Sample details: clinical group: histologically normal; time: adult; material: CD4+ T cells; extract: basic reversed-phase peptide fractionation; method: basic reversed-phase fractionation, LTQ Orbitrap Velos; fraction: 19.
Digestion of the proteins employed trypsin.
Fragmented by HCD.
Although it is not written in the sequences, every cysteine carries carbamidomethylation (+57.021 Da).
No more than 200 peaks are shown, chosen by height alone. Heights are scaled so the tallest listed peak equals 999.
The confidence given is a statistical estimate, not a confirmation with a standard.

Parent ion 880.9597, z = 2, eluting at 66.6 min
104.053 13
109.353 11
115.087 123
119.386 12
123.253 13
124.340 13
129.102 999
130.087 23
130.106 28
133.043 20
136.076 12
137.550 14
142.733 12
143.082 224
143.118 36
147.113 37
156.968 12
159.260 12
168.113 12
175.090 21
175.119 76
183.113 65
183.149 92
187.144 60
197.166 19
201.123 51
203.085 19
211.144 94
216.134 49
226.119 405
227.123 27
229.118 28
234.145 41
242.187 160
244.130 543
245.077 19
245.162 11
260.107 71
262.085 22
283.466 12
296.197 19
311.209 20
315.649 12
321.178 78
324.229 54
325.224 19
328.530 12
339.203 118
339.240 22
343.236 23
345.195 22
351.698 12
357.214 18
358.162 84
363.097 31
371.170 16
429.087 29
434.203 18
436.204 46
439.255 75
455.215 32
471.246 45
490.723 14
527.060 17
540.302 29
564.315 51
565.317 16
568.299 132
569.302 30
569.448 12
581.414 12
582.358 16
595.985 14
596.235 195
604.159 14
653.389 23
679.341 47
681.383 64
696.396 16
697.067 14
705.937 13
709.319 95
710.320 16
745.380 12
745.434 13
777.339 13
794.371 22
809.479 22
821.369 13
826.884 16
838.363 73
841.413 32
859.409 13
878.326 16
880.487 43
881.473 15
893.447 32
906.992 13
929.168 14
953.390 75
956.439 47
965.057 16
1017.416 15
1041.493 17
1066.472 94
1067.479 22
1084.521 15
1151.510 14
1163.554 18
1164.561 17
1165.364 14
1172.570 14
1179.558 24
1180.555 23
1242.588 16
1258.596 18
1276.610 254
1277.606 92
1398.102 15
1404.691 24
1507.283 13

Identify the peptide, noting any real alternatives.
1. (carb)-VTLKPILDEICDSSK (high)

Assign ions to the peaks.
147.113 y1+ +K | 234.145 y2+ +S | 321.178 y3+ +S | 436.204 y4+ +D | 596.235 y5+ +C | 709.319 y6+ +I | 838.363 y7+ +E | 953.390 y8+ +D | 1066.472 y9+ +L | 1179.558 y10+ +I | 1276.610 y11+ +P | 143.082 b1+ +(carb)-V | 244.130 b2+ +T | 357.214 b3+ +L | 582.358 b5+ +KP | 129.102 y1-H2O+ | 130.087 y1-NH3+ | 1258.596 y11-H2O+ | 226.119 b2-H2O+ | 339.203 b3-H2O+ | 115.087 a1+ | 216.134 a2+ | 183.149 PI-CO internal | 201.123 LD-CO internal | 211.144 PI internal | 229.118 LD internal | 242.187 LK internal | 245.077 DE internal | 324.229 PIL internal | 325.224 TLK-H2O internal | 339.240 LKP internal | 343.236 TLK internal | 358.162 LDE internal | 363.097 CDS internal | 439.255 PILD internal | 471.246 ILDE internal | 568.299 PILDE internal | 681.383 PILDEI internal | 133.043 immonium C(cam) | 130.106 y1-H2O+ isotope | 227.123 b2-H2O+ isotope | 569.302 PILDE internal isotope | 710.320 y6+ isotope | 1067.479 y9+ isotope | 1180.555 y10+ isotope | 1277.606 y11+ isotope

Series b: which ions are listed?
b1, b2, b3 and b5.

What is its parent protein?
Ras GTPase-activating protein 2 (RASA2, Q15283), residues 420 to 434.

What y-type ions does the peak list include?
y1, y2, y3, y4, y5, y6, y7, y8, y9, y10 and y11.